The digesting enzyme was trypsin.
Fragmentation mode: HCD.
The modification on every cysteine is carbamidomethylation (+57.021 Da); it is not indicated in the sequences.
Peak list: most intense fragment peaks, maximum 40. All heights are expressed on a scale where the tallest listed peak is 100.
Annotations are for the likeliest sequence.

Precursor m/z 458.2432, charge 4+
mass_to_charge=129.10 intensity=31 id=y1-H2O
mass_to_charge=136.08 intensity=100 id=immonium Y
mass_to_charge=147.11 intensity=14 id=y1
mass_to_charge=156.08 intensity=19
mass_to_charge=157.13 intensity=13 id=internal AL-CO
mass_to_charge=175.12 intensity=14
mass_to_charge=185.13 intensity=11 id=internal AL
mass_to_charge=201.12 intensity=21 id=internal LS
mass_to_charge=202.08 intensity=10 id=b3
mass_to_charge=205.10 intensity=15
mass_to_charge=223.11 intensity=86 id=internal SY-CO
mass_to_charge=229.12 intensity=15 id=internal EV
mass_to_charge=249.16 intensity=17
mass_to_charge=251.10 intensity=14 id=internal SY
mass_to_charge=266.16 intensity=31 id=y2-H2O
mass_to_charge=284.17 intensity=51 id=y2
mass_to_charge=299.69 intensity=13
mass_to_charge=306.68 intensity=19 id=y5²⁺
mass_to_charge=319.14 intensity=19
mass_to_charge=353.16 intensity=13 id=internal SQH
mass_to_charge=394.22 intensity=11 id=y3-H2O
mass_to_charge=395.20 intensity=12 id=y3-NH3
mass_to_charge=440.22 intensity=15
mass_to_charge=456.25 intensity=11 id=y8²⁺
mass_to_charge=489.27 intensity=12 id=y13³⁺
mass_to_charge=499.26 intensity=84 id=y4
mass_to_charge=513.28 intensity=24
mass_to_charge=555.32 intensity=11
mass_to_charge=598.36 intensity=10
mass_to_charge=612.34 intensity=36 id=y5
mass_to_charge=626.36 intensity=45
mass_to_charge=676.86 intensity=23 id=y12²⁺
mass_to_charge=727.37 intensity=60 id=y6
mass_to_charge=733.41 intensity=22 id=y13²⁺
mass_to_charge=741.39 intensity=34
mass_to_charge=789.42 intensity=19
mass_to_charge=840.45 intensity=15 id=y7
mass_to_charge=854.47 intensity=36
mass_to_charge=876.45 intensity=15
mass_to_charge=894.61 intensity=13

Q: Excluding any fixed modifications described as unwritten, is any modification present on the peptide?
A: No, none to report.

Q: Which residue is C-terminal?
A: The residue is lysine (K).

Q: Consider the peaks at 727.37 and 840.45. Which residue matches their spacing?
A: The match is leucine or isoleucine (L/I): gap 113.08, residue mass 113.08.

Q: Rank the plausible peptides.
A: GGSYLGREVALDLSQHK
ID confidence: very high

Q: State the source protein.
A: Sulfhydryl oxidase 1 (QSOX1, O00391), residues 195 to 211.

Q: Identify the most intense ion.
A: The peak at m/z 136.08 belongs to immonium Y, i.e. the immonium ion of tyrosine.